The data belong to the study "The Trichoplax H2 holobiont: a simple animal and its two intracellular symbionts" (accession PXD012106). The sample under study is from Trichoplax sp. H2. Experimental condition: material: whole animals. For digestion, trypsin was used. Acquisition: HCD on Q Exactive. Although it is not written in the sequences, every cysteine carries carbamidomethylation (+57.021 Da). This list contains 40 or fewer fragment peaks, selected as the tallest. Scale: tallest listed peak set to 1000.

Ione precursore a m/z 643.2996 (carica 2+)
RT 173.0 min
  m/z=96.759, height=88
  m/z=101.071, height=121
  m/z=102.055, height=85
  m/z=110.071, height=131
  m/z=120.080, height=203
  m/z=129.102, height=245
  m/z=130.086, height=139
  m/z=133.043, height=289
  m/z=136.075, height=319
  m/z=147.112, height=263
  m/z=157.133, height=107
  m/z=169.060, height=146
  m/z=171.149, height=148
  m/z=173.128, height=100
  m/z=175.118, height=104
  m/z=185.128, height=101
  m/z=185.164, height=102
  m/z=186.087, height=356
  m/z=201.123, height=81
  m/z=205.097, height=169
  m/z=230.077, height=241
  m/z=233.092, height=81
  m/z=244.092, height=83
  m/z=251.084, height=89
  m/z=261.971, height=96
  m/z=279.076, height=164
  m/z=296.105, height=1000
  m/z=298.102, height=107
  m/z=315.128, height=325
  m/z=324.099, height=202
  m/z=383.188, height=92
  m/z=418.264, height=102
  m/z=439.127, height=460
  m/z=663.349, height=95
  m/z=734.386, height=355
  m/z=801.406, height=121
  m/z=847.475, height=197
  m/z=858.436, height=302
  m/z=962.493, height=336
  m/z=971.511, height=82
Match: CYDIANMSAIK
How sure: 99%
Other possibilities: none
Mods: only the fixed ones | Formula: C54H88N14O18S2 | Calculated mass: 1284.5842 Da | Backbone bonds with an ion: 6 of 10 | Measured neutral mass: 1284.585 Da | Order not shown by the fragments: C1-Y2, N6-M7, S8-I10
Fragment matches: y1 at 147.112, y4 at 418.264, y6 at 663.349, y7 at 734.386, y8 at 847.475, y9 at 962.493, b2 at 324.099, b3 at 439.127, y1-H2O at 129.102, y1-NH3 at 130.086, a1 at 133.043, a2 at 296.105, IA-CO internal at 157.133, IA internal at 185.128, AN internal at 186.087, imm. Y at 136.075